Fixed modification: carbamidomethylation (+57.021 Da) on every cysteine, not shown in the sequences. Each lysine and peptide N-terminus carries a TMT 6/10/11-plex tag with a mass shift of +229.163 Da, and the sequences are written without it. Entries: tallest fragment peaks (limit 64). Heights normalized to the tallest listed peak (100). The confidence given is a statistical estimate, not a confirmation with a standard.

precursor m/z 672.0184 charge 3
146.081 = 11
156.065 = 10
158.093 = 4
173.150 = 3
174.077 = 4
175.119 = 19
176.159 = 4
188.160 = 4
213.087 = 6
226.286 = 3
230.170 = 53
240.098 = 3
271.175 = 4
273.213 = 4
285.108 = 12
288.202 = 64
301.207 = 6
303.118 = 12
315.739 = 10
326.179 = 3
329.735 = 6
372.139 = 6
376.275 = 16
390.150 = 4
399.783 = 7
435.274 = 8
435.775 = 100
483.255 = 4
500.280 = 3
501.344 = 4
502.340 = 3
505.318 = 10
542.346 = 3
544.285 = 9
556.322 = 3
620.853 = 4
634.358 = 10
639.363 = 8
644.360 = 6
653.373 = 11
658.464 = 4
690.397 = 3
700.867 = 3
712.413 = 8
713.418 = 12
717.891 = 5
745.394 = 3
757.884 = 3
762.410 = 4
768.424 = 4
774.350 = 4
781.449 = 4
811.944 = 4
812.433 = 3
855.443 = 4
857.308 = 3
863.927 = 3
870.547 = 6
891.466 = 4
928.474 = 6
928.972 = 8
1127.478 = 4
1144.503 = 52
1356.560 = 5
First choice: AKPDPSGECNPDLR
Confidence: 99%
Chemical formula: C79[13C]8H142N22[15N]2O28S; Calculated mass: 2013.0355 Da; Precursor error: -1.1 ppm; Backbone bonds with an ion: 9 of 13; Protein match: Histone-binding protein RBBP7 (RBBP7, Q16576); Protein positions: 158-171; Species: Homo sapiens; Specificity: one end was not made by the enzyme; Order taken from the database: P3-D4, P5-G7, P11-D12
Peak identities:
b4++: 435.775
y2+: 288.202
cleaved tag: 230.170
y10+: 1144.503
y1+: 175.119
b2++: 329.735
b1+: 301.207
int(PD): 213.087
b4+: 870.547
y2-NH3+: 271.175
b8++: 620.853
a1+: 273.213
y10-NH3+: 1127.478
y4-NH3+: 483.255
b2+: 658.464
y6+: 774.350
y1-NH3+: 158.093
b12++: 863.927
b10++: 757.884
y4+: 500.280
b9++: 700.867
b7++: 556.322

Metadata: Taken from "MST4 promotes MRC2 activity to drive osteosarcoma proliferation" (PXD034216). Taxonomy: Homo sapiens. Conditions of this sample: strain: SaOS-2; material: osteosarcoma cells; tmt mix: MST4 overexpression and empty vector control, three replicates each. The digesting enzyme was trypsin. Fragmentation by HCD; spectra measured on Orbitrap Fusion.